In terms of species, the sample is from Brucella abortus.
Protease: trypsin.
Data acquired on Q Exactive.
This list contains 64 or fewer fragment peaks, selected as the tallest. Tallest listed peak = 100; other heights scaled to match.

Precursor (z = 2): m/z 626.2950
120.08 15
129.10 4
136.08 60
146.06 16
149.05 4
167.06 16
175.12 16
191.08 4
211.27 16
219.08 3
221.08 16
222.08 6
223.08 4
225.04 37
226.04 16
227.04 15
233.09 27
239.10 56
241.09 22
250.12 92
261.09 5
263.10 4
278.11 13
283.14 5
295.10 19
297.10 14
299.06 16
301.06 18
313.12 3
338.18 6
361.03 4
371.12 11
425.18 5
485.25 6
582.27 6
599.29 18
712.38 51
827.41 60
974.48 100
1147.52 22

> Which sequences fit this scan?
NYFDLNFYR (firm)

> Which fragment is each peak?
120.08: imm. F; 136.08: imm. Y; 175.12: y1; 250.12: a2; 261.09: b2-NH3; 263.10: internal FD; 278.11: b2; 338.18: y2; 425.18: b3; 485.25: y3; 582.27: y4-NH3; 599.29: y4; 712.38: y5; 827.41: y6; 974.48: y7